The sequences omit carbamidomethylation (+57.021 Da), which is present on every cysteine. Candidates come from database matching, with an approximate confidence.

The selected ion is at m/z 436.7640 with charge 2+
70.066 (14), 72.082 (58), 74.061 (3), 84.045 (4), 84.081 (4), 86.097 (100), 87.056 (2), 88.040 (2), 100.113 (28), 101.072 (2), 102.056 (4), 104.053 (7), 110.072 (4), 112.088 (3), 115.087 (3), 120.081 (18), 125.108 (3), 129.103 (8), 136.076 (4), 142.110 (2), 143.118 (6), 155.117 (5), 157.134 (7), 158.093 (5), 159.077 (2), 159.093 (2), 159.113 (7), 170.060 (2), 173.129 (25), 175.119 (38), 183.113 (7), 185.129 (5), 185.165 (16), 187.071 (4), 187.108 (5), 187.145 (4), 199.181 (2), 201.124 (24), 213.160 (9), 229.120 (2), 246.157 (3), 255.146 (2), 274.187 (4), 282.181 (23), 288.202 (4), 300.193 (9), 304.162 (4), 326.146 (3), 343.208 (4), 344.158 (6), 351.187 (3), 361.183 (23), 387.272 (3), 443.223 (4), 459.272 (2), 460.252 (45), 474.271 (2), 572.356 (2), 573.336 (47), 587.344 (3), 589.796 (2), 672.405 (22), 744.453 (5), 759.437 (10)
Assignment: LSVLVGER
Estimated confidence: 0.99
Modifications: none
Molecular formula: C38H69N11O12
Calculated monoisotopic mass: 871.5127 Da
Cleavages seen: 7 of 7
Protein's organism: Frankia alni
Order taken from the database: none
Peak annotations: 72.08 [Imm-V]; 84.05 [Imm-E-H2O]; 86.10 [Imm-L/I]; 102.06 [Imm-E]; 112.09 [Imm-R-NH3]; 158.09 [y1-NH3]; 159.08 [int. GE-CO]; 159.11 [int. SV-CO]; 173.13 [a2]; 175.12 [y1]; 183.11 [b2-H2O]; 185.17 [int. VL-CO]; 187.07 [int. GE]; 187.11 [int. SV]; 201.12 [b2]; 213.16 [int. VL]; 282.18 [b3-H2O]; 300.19 [b3]; 304.16 [y2]; 344.16 [y3-NH3]; 361.18 [y3]; 443.22 [y4-NH3]; 460.25 [y4]; 573.34 [y5]; 672.41 [y6]; 759.44 [y7]

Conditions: The sample analysed here came from Frankia alni ACN14a. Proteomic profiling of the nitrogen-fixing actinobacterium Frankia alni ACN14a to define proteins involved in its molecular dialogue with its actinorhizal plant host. The sample: strain: ACN14a. The proteins were cleaved with trypsin. Measurements were performed with Q Exactive as the instrument.